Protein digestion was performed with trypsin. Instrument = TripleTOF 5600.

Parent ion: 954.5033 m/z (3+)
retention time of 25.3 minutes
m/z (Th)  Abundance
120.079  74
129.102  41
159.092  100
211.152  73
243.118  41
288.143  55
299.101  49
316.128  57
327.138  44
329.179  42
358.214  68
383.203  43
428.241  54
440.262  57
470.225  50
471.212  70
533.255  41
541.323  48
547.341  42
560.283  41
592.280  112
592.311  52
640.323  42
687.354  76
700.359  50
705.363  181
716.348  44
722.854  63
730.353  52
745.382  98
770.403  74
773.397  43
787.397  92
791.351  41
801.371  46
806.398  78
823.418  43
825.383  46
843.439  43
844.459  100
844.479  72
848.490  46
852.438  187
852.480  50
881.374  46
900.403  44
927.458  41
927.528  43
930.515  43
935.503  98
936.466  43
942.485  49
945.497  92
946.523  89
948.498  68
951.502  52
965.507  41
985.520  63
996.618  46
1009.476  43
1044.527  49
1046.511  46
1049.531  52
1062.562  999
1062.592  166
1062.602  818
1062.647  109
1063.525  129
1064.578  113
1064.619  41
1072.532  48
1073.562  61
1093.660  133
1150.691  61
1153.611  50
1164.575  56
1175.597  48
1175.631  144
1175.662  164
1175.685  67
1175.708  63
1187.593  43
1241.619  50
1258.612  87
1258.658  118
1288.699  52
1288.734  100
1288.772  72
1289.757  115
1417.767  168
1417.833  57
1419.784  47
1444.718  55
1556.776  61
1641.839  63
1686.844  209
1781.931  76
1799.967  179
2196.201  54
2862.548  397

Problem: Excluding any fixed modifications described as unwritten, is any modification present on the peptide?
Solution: Yes (carbamidomethylation on C22).

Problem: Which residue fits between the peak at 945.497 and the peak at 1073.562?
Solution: Between the peaks lies a gap of 128.065, matching glutamine (Q), for which the residue mass is 128.059.

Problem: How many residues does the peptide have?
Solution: Its length is 25 residues.

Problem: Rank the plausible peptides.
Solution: KPDVASFVTQNAWEILPLFIGC(cam)SLR
Posterior probability: 0.99

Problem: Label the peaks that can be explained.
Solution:
| m/z | ion |
|---|---|
| 120.08 | imm F |
| 159.09 | imm W |
| 329.18 | int. VTQ |
| 358.21 | y3-NH3 |
| 592.28 | y5 |
| 687.35 | y6-H2O |
| 705.36 | y6 |
| 722.85 | b13 2+ |
| 745.38 | b7 |
| 787.40 | b14 2+ |
| 844.46 | b8 |
| 852.44 | y7 |
| 945.50 | b9 |
| 948.50 | precursor-H2O 3+ |
| 965.51 | y8 |
| 1062.56 | y9 |
| 1073.56 | b10 |
| 1175.66 | y10 |
| 1187.59 | b11 |
| 1241.62 | b12-NH3 |
| 1258.66 | b12 |
| 1288.73 | y11 |
| 1417.77 | y12 |
| 1444.72 | b13 |
| 1686.84 | b15 |
| 1781.93 | b16-H2O |
| 1799.97 | b16 |